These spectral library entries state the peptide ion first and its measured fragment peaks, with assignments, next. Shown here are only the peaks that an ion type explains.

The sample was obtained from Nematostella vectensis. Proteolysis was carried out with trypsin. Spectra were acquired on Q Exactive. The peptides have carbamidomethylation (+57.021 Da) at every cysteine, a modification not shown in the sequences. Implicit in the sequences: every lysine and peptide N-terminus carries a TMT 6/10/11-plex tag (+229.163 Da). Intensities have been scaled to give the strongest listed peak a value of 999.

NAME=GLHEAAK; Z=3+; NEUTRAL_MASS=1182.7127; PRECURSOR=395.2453
ProductMz	Abundance	annotation
102.0550	225	imm. E
110.0712	999	imm. H
173.0918	33	EA-28 internal
183.0758	22	EA-18 internal
201.0861	16	EA internal
224.1592	20	y2^2+
230.1694	148	cleaved tag
267.1077	12	HE internal
287.1905	152	b1
372.2794	258	a2
376.2744	255	y1
400.2742	738	b2
447.3114	365	y2
509.3378	474	a3
518.3481	336	y3
537.3326	600	b3
629.3792	37	y4-18
638.3800	74	a4
647.3897	120	y4
648.3638	11	b4-18
666.3746	252	b4
737.4116	67	b5
784.4489	17	y5
808.4482	12	b6
END
Reliability: very strong, 99%

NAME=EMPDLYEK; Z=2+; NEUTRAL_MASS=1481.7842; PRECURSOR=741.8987
ProductMz	Abundance	annotation
136.0752	49	imm. Y
213.0860	60	PD internal
230.1692	999	cleaved tag
326.1693	53	PDL internal
331.2163	220	a1
359.2112	733	b1
376.2742	438	y1
462.2567	170	a2
490.2512	433	b2
505.3164	182	y2
668.3785	194	y3
702.3298	478	b4
781.4623	360	y4
815.4124	151	b5
896.4882	56	y5
978.4750	96	b6
993.5442	437	y6
1107.5148	102	b7
1124.5822	177	y7
END
Reliability: very strong, 99%

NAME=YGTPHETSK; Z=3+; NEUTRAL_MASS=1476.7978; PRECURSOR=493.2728
ProductMz	Abundance	annotation
102.0549	32	imm. E
110.0711	440	imm. H
207.1232	109	PH-28 internal
230.1691	258	cleaved tag
235.1178	107	PH internal
267.1075	33	HE internal
376.2739	153	y1
393.2322	38	b1
450.2530	140	b2
463.3057	268	y2
523.3057	174	a3
533.2900	218	b3-18
546.3424	25	y3-18
551.3004	999	b3
564.3529	522	y3
620.3580	38	a4
630.3419	76	b4-18
648.3522	40	b4
675.3845	99	y4-18
693.3944	391	y4
757.4155	260	a5
785.4113	250	b5
812.4426	28	y5-18
830.4529	113	y5
886.4580	29	a6
914.4524	97	b6
927.5076	42	y6
END
Reliability: very strong, 99%

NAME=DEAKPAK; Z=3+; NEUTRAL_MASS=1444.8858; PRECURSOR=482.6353
ProductMz	Abundance	annotation
230.1690	999	cleaved tag
345.1954	238	b1
376.2738	295	y1
446.2425	89	a2
447.3110	74	y2
474.2372	197	b2
545.2748	108	b3
874.5355	166	a4
901.6190	103	y4
902.5309	380	b4
972.6564	232	y5
1070.6191	93	b6
1101.6970	307	y6
END
Reliability: very strong, 99%

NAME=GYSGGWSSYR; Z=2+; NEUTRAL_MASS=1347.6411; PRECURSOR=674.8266
ProductMz	Abundance	annotation
112.0868	190	imm. R-17
136.0752	762	imm. Y
158.0918	335	y1-17
175.1183	999	y1
223.1070	205	YS-28 internal
230.1694	912	cleaved tag
251.1017	105	YS internal
259.1957	126	a1
287.1906	311	b1
321.1544	339	y2-17
338.1811	129	y2
408.1862	127	y3-17
422.2585	166	a2
450.2534	219	b2
537.2851	127	b3
594.3057	119	b4
651.3282	584	b5
665.8180	307	precursor-18^2+
809.4115	332	a6
812.3644	126	y7
837.4059	332	b6
899.3975	249	y8
924.4377	307	b7
983.4733	132	a8
993.4584	219	b8-18
1011.4694	282	b8
1062.4607	164	y9
END
Reliability: very strong, 99%

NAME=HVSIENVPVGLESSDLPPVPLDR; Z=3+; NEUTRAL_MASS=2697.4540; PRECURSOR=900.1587
ProductMz	Abundance	annotation
110.0710	57	imm. H
169.1327	216	VP-28 internal
175.1181	278	y1
197.1277	140	VP internal
230.1692	191	cleaved tag
243.1332	65	IE internal
254.1487	221	PVG internal
294.1796	74	PPV internal
367.2282	185	b1
466.2944	158	b2
500.2803	445	y4
535.3174	64	b3-18
553.3284	108	b3
619.3418	83	PPVPLD internal
666.4100	88	b4
696.4007	143	y6
793.4528	997	y7
891.4850	55	b6-18
906.5369	194	y8
909.4949	999	b6
980.5682	175	a7
991.5422	114	b7-17
1008.5627	797	b7
1021.5639	75	y9
1108.5980	67	y10
1195.6226	134	y11
1324.6641	74	y12
1494.7722	73	y14
1690.8927	86	y16
END
Reliability: very strong, 99%